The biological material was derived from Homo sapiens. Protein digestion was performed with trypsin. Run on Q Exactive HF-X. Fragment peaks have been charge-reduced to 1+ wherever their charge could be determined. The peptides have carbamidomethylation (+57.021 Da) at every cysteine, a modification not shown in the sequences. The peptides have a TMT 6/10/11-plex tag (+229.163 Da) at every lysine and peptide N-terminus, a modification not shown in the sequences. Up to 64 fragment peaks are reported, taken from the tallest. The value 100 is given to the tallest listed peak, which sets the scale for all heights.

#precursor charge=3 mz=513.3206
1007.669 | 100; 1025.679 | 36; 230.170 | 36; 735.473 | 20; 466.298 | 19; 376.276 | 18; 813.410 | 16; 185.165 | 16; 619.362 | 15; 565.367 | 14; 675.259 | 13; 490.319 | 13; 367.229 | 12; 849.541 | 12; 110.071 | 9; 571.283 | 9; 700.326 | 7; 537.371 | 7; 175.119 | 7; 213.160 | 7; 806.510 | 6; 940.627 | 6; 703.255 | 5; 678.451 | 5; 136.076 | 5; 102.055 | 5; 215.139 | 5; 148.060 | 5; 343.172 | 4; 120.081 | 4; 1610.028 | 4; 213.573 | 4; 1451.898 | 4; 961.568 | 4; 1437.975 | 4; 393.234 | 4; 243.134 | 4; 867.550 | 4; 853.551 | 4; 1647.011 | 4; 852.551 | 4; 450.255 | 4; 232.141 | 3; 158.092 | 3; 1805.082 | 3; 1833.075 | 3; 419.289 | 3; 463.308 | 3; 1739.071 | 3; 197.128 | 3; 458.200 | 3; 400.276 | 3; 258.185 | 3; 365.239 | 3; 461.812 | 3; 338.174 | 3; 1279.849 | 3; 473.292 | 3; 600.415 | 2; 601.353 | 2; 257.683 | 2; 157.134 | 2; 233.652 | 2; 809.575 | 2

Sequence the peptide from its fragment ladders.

From precursor m/z 513.3206 and charge 3+, the neutral mass comes to 1536.940 Da.

Beginning at water plus a proton (19.018), read the y ions from the C-terminus:
y1 376.276: +357.258 = K(+229.16)
y2 490.319: +114.043 = N
y3 619.362: +129.043 = E
Difference between MH+ and the last y ion: 918.59 = a gap that this step does not resolve

b fragments, read from the N-terminus, starting with one proton (1.007):
b1 367.229: +366.222 = H with the terminal +229.16
b2 466.298: +99.069 = V
b3 565.367: +99.069 = V
b4 678.451: +113.084 = L/I
b5 735.473: +57.022 = G
b6 806.510: +71.037 = A

Given the precursor mass, the b ion at 806.510 and the y ion at 619.362 break bonds that are 113.08 apart: L/I

The peptide HVVLGAIENK is the match, with a theoretical mass of 1536.939 Da. Caveat: nothing in these steps tells L from I.

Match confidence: 0.99
Ion assignments:
376.276  y_1
490.319  y_2
619.362  y_3
367.229  b_1
466.298  b_2
233.652  b_2 2+
565.367  b_3
678.451  b_4
735.473  b_5
806.510  b_6
473.292  y_2-NH3
601.353  y_3-H2O
537.371  a_3
102.055  imm(E)
110.071  imm(H)
230.170  intact tag